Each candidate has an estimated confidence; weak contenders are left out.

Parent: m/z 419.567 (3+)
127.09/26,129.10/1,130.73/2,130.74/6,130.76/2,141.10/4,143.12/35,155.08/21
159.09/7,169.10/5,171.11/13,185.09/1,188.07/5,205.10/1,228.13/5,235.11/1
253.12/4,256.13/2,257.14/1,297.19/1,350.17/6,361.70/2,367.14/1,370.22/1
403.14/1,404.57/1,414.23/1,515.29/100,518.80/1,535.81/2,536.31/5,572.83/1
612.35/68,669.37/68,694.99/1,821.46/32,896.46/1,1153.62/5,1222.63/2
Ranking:
1. AVGVREGRVQW [0.95]
Mods: none
Intensity explained: 67%
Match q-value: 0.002
From protein: Protein dispatched homolog 3 (DISP3, Q9P2K9)
Protein positions: 1108-1118
Organism: Homo sapiens
Order not shown by the fragments: A1-V2, V4-E6, R8-Q10
Labelled peaks: 515.29 y8^2+, 669.37 b7, 612.35 b6, 143.12 a2, 171.11 b2, 159.09 immonium W, 228.13 b3, 205.10 y1

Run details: The sample was prepared from Homo sapiens. Sample details: material: leukemic blasts; clinical group: acute myeloid leukemia; extract: MHC class I peptides. The spectra come from peptides that were not subjected to protease digestion. What were the spectra measured on? Q Exactive HF.